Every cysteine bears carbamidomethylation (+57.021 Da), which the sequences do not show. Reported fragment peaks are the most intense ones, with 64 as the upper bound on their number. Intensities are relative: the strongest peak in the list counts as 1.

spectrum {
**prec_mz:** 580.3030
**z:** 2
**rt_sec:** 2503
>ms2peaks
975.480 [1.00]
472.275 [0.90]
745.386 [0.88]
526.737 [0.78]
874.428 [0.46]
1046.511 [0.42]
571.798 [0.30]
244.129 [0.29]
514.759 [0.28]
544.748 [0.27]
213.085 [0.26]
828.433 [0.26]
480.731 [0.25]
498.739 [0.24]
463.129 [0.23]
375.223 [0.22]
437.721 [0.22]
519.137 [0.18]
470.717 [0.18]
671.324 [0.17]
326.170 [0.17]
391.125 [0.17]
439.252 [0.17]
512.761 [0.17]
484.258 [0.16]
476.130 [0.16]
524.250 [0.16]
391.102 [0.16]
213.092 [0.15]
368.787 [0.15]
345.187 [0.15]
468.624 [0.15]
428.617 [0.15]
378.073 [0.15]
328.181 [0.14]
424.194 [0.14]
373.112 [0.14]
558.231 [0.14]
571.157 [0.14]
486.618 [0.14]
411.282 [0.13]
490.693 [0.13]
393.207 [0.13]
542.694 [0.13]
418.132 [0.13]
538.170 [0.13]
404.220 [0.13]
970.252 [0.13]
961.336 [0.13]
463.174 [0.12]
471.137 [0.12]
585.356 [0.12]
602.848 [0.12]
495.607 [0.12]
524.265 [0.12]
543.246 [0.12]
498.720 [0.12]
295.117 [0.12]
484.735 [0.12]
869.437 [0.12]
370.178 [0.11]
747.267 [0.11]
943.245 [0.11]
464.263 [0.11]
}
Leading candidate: LATECLPLDK, 99%
Modified residues: only the fixed ones | Chemical formula: C50H86N12O17S | Calculated mass: 1158.5955 Da | Mass error: -3.5 ppm | Matched intensity: 40% | Cleavages seen: 7 of 9 | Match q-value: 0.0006 | Protein match: tRNA methyltransferase 10 homolog C (TRMT10C, Q2KI45) | Residues: 333-342 | Protein's organism: Bos taurus | Precursor neutral mass: 1158.591 Da
Fragment ions:
244.129 → y2-H2O
326.170 → int PLD
375.223 → y3
391.125 → int TEC
437.721 → y7++
439.252 → int LPLD
472.275 → y4
484.258 → int CLPL
514.759 → y9-H2O++
585.356 → y5
745.386 → y6
874.428 → y7
975.480 → y8
1046.511 → y9

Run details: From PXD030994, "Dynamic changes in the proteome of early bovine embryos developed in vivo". The analysed material came from Bos taurus. Sample conditions: strain: Holstein (donor dams); material: pooled embryos; setting: developed in vivo; time: blastocyst. Proteolysis was carried out with trypsin. Analysis was carried out on timsTOF Pro.